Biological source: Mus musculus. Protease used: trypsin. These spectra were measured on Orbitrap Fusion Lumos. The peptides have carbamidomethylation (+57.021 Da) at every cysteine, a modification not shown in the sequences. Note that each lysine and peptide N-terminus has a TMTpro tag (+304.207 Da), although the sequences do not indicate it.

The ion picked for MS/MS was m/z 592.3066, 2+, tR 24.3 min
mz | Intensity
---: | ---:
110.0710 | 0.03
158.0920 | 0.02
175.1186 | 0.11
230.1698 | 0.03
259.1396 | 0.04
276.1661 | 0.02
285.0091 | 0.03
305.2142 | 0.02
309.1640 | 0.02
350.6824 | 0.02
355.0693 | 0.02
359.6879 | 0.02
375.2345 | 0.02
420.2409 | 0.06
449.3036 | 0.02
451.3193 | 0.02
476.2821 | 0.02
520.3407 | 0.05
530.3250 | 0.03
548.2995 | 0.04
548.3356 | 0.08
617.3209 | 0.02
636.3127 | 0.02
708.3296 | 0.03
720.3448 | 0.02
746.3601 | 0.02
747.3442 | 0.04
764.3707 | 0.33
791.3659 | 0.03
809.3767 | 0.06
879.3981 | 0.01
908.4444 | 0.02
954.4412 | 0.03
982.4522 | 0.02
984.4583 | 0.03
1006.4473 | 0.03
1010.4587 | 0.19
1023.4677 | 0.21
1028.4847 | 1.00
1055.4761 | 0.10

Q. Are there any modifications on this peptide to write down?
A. None.

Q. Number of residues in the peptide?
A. It contains 7 residues.

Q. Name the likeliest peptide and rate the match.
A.
1) DQCTVTR [0.99]

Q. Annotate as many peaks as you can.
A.
| m/z | ion |
|---|---|
| 158.09 | y1-NH3 |
| 175.12 | y1 |
| 259.14 | y2-NH3 |
| 276.17 | y2 |
| 305.21 | whole tag |
| 375.23 | y3 |
| 420.24 | b1 |
| 476.28 | y4 |
| 548.30 | b2 |
| 636.31 | y5 |
| 708.33 | b3 |
| 746.36 | y6-H2O |
| 747.34 | y6-NH3 |
| 764.37 | y6 |
| 791.37 | b4-H2O |
| 809.38 | b4 |
| 908.44 | b5 |

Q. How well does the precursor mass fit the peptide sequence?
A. Compared with the calculated m/z (592.3067), the error amounts to -0.1 ppm.

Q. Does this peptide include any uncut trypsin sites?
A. Zero missed sites.

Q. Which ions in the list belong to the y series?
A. y1, y2, y3, y4, y5 and y6.

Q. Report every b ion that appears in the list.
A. b1, b2, b3, b4 and b5.